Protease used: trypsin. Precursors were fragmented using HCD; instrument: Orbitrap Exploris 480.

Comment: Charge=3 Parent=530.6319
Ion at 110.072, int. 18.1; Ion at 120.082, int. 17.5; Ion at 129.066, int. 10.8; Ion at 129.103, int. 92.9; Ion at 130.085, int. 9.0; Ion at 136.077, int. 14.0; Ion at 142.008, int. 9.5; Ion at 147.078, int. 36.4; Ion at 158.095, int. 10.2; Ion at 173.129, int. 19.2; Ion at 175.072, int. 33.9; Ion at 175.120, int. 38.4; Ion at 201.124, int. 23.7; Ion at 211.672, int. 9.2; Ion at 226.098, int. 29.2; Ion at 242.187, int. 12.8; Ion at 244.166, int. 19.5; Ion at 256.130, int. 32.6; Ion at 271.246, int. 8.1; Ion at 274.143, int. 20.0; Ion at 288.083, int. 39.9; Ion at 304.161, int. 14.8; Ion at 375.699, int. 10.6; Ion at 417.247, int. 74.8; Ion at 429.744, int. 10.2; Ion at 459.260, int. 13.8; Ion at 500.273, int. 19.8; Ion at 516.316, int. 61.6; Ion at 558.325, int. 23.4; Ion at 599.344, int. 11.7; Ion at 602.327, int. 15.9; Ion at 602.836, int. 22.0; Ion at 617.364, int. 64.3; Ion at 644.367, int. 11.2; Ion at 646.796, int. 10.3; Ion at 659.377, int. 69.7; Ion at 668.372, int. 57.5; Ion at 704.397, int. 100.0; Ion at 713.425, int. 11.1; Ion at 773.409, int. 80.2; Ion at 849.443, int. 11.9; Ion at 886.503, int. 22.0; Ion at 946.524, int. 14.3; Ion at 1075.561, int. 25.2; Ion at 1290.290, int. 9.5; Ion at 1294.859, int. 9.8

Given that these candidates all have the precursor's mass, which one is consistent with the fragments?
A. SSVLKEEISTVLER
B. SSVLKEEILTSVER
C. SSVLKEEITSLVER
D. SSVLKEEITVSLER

A - SSVLKEEISTVLER. Looking at matched b and y ions, we get 14 for A, 11 for B, 12 for C and 12 for D.

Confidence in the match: high
Assignments: 147.08 (a2) | 158.10 (y1-NH3) | 173.13 (internal IS-CO) | 175.07 (b2) | 175.12 (y1) | 201.12 (internal IS) | 242.19 (internal LK) | 256.13 (b3-H2O) | 274.14 (b3) | 304.16 (y2) | 417.25 (y3) | 500.27 (internal LKEE) | 516.32 (y4) | 599.34 (y5-H2O) | 602.33 (y10++) | 617.36 (y5) | 644.37 (b6) | 704.40 (y6) | 773.41 (b7) | 886.50 (b8) | 946.52 (y8) | 1075.56 (y9)